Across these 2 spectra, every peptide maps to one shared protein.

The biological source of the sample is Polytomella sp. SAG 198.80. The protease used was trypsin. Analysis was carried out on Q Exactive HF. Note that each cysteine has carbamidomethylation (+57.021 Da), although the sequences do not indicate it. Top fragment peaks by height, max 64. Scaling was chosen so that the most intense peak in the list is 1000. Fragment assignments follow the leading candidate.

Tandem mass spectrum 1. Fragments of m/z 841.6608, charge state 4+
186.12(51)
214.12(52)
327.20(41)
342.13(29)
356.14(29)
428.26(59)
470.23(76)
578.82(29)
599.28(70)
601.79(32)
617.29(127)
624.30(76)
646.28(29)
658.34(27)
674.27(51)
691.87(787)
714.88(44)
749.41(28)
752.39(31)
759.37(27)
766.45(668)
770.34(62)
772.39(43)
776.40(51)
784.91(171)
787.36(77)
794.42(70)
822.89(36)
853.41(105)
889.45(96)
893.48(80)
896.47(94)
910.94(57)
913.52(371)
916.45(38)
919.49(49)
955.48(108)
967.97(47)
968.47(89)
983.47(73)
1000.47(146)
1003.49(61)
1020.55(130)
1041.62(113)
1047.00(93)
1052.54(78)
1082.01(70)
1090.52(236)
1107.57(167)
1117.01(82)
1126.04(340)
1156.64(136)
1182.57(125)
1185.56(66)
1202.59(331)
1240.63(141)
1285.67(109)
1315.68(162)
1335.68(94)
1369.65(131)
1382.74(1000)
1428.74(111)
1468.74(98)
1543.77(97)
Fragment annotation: y5 624.30 | y6 +K 752.39 | y7 +H 889.45 | y10 +GQQ 1202.59 | y10^2 601.79 | y11 +L 1315.68 | y11^2 658.34 | y12 +L 1428.74 | y12^2 714.88 | y13 +D 1543.77 | y13^2 772.39 | y15^2 +NY 910.94 | y16^2 +N 967.97 | y17^2 +A 1003.49 | y18^2 +S 1047.00 | y19^2 +S 1090.52 | y20^2 +A 1126.04 | y21^2 +I 1182.57 | b2 +NV 214.12 | b3 +L 327.20 | b8 853.41 | b9 +F 1000.47 | y10-NH3 1185.56 | y19-NH3^2 1082.01 | y20-H2O^2 1117.01 | a2 186.12 | int PEE 356.14 | int PEENGF 674.27 | y16^2 M+1 968.47
Assignment: NVLPEENGFIASSANNYDLLGQQHKFENSK
How sure: near certain
Not ruled out: -

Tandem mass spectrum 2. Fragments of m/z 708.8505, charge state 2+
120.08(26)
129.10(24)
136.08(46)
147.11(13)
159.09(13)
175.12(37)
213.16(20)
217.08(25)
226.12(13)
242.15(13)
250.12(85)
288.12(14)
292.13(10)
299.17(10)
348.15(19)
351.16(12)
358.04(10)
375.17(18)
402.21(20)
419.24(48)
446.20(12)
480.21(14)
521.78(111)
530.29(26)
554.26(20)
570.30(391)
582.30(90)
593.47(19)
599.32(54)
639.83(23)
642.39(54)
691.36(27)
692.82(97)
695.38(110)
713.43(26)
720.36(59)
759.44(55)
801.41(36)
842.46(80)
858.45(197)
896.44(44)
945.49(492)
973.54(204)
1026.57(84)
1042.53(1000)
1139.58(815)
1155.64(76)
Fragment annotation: y1 +R 175.12 | y3 +PF 419.24 | y4 +Y 582.30 | y5 +L 695.38 | y6 +Y 858.45 | y7 +S 945.49 | y8 +P 1042.53 | y8^2 521.78 | y9 +P 1139.58 | y9^2 570.30 | b3 +NYP 375.17 | y3-NH3 402.21 | a2 250.12 | int PSY 348.15 | F immonium 120.08 | Y immonium 136.08
Assignment: NYPPSYLYPFR
How sure: near certain
Not ruled out: -

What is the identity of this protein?
Gamma carbonic anhydrase (PPAR00522_LOCUS14646, A0A7S0YK00, Polytomella parva).

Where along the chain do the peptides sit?
NYPPSYLYPFR (6-16), NVLPEENGFIASSANNYDLLGQQHKFENSK (238-267).

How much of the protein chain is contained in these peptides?
The peptides cover 41 of the 310 residues, i.e. 13%.